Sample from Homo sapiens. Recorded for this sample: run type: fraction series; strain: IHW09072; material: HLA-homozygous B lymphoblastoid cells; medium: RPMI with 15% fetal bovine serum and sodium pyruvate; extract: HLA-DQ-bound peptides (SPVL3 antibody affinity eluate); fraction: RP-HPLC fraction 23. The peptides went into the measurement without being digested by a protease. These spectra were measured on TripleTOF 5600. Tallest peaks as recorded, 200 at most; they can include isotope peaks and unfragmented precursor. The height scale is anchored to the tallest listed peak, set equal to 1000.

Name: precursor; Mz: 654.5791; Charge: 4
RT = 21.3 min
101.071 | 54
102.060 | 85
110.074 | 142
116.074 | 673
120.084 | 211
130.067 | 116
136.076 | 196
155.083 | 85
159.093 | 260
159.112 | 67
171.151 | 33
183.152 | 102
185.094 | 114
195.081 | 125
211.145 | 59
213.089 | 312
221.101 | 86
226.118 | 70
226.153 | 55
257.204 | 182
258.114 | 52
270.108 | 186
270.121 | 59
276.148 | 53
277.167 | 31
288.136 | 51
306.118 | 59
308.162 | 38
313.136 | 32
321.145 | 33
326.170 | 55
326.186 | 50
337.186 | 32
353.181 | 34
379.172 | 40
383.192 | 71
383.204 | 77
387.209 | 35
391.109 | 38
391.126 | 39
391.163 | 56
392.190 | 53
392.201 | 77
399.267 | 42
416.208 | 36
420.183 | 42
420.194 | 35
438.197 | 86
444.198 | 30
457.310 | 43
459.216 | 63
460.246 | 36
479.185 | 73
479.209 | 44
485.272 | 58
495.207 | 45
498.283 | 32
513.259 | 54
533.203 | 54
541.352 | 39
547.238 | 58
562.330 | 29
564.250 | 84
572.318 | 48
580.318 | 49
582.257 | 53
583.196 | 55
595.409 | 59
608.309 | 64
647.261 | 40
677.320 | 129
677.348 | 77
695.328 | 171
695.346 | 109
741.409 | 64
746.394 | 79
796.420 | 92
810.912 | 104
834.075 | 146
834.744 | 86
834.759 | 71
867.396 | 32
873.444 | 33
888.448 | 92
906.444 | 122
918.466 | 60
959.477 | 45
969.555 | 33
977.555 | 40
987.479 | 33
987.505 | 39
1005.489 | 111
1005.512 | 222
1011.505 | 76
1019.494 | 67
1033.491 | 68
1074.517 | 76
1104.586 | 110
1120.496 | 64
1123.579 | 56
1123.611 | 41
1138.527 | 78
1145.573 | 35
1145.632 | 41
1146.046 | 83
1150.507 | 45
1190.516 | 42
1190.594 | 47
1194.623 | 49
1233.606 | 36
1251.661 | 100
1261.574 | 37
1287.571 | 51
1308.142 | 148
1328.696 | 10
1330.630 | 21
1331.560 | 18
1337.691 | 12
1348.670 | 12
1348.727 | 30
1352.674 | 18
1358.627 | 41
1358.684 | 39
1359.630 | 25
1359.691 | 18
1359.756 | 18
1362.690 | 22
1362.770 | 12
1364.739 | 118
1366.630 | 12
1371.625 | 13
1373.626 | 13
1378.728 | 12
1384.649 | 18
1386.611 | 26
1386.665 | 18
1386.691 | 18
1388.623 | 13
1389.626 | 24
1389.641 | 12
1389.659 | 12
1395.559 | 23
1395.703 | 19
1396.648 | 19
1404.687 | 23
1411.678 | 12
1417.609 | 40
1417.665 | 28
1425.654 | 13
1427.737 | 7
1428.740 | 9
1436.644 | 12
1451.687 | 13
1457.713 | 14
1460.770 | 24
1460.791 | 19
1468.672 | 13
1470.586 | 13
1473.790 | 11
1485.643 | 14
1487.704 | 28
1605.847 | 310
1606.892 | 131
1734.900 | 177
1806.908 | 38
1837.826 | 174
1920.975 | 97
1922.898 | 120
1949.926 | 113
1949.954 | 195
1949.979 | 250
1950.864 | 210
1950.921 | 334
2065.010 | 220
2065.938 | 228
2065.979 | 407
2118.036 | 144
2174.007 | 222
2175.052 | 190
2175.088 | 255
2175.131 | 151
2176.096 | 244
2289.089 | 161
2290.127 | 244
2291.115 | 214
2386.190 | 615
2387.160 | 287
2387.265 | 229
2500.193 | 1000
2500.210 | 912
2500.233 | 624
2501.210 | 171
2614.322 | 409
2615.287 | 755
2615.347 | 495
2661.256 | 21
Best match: LPDGPAGSWEQLIQERRSHEVNP (0.99)
PTMs: none | Formula: C113H175N35O37 | Theoretical neutral mass: 2614.2888 Da | Precursor error: -0.6 ppm | Matched intensity: 30% | Bond coverage: 13 of 22 | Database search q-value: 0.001 | From protein: Tumor necrosis factor ligand superfamily member 14 (TNFSF14, O43557) | Residues: 72-94 | Organism: Homo sapiens | Stretches of unproven order: P5-A6, L12-Q14, E15-V21
Identified fragments: 101.071 (immonium Q); 110.074 (immonium H); 159.093 (immonium W); 183.152 (a2+); 211.145 (b2+); 213.089 (y2-NH3+); 226.118 (internal GPA); 270.108 (internal PDG); 308.162 (b3-H2O+); 326.170 (b3+); 383.192 (b4+); 438.197 (internal PDGPA); 608.309 (b7+); 677.320 (b8-H2O+); 695.328 (b8+); 834.075 (b22+++); 834.744 (y22+++); 1120.496 (b11-H2O+); 1123.579 (y9+); 1138.527 (b11+); 1145.573 (y20++); 1233.606 (b12-H2O+); 1460.770 (y12-NH3+); 1605.847 (y13+); 1734.900 (y14+); 1920.975 (y15+); 2065.010 (y17+); 2118.036 (y18-H2O+); 2290.127 (y20+); 2291.115 (y20+ isotope); 2386.190 (b21+); 2387.160 (y21-H2O+); 2500.233 (b22+); 2615.287 (precursor+)